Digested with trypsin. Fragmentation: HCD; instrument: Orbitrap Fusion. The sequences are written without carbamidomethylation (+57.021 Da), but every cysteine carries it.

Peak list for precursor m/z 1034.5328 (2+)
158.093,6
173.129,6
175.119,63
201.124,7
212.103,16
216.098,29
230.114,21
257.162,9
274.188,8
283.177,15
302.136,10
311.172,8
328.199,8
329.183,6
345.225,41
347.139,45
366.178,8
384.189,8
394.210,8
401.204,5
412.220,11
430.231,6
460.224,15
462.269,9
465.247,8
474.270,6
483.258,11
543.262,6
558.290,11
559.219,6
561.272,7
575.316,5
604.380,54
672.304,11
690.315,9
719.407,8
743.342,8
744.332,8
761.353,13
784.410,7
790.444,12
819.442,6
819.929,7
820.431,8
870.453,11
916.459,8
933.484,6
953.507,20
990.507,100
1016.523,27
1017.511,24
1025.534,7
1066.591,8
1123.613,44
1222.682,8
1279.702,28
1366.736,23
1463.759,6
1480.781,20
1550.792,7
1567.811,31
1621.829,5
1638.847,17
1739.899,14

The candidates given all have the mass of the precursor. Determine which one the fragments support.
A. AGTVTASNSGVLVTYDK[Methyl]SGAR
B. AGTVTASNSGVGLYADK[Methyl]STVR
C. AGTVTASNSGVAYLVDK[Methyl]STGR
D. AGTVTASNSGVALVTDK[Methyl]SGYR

B = AGTVTASNSGVGLYADK[Methyl]STVR.

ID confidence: 90%
Explained peaks: 175.12 (y1), 274.19 (y2), 462.27 (y4), 604.38 (y5), 719.41 (y6), 790.44 (y7), 953.51 (y8), 1066.59 (y9), 1123.61 (y10), 1222.68 (y11), 1279.70 (y12), 1366.74 (y13), 1480.78 (y14), 1567.81 (y15), 784.41 (y15 2+), 1638.85 (y16), 819.93 (y16 2+), 1739.90 (y17), 870.45 (y17 2+), 230.11 (b3), 329.18 (b4), 430.23 (b5), 158.09 (y1-NH3), 257.16 (y2-NH3), 1463.76 (y14-NH3), 1550.79 (y15-NH3), 1621.83 (y16-NH3), 990.51 (y20-NH3 2+), 212.10 (b3-H2O), 311.17 (b4-H2O), 412.22 (b5-H2O), 483.26 (b6-H2O), 1025.53 (precursor-H2O 2+), 173.13 (internal TV-CO), 201.12 (internal TV), 820.43 (y16 2+ 13C)